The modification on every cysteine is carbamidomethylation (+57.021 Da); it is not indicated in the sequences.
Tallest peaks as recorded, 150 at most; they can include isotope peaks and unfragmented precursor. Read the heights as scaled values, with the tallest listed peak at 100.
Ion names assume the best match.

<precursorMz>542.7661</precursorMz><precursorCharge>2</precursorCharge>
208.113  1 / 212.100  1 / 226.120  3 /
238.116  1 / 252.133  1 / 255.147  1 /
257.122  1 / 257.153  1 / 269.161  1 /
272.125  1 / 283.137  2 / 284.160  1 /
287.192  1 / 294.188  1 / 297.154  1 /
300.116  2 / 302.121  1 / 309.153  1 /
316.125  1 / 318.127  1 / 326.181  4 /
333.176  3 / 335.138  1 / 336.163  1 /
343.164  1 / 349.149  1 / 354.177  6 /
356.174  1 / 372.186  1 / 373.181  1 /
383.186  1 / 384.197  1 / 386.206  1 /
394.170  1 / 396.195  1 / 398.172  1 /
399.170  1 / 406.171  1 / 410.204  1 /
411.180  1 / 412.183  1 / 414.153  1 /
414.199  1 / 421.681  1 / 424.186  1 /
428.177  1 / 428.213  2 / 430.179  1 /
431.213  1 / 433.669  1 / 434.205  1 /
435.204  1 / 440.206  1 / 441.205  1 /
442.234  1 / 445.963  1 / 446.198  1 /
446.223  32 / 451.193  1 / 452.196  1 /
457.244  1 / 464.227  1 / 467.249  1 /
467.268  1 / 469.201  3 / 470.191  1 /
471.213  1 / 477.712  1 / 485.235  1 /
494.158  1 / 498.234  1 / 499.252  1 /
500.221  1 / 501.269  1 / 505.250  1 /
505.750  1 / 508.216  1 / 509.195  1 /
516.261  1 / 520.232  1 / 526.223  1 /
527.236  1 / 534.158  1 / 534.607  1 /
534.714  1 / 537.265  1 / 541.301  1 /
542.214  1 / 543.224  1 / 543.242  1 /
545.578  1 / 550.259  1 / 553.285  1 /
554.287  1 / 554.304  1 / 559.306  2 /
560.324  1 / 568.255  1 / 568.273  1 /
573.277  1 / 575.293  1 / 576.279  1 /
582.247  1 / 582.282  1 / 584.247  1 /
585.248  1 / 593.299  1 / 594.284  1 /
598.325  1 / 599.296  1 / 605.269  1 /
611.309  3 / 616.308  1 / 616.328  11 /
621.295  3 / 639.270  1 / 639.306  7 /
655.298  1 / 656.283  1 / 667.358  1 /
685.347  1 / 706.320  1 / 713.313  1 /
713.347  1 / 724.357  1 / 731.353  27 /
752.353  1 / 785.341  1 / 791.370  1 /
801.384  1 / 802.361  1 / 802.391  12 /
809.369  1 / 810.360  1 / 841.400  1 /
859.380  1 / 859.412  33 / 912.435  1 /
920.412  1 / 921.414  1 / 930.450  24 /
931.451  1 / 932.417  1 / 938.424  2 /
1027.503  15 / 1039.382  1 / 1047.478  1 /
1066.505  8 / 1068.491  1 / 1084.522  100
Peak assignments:
ion	m/z
y3 +GEK	333.176
b3 +[Gln->pyro-Glu]-QTS	300.116
b4 +Q	428.177
b5 +V	527.236
b6 +Q	655.298
b7 +P	752.353
b8 +G	809.369
b9 +E	938.424
y8-17(2+)	428.213
b8-18	791.370
b9-18	920.412
a3	272.125
a5	499.252
a7	724.357
prec	1084.522
b9-18 isotope	921.414
Rank 1: [Gln->pyro-Glu]-QTSQVQPGEK (90%)
PTMs: cyclisation to pyroglutamate on the N-terminus
Theoretical neutral mass: 1083.5197 Da
Precursor error: -1.8 ppm
Matched intensity: 31%
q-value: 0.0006
Order taken from the database: Q1-S3

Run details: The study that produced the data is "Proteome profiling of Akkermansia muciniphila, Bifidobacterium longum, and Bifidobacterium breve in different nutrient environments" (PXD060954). This sample is of Akkermansia muciniphila ATCC BAA-835 origin. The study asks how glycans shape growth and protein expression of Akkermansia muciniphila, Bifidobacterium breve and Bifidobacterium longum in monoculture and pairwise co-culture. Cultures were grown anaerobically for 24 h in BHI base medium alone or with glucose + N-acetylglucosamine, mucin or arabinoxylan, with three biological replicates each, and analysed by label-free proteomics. Conditions of this sample: strain: ATCC BAA-835; treatment: monoculture; medium: BHI base medium; material: cell pellet; time: 24 h. Proteolysis: trypsin. The instrument used was timsTOF Pro.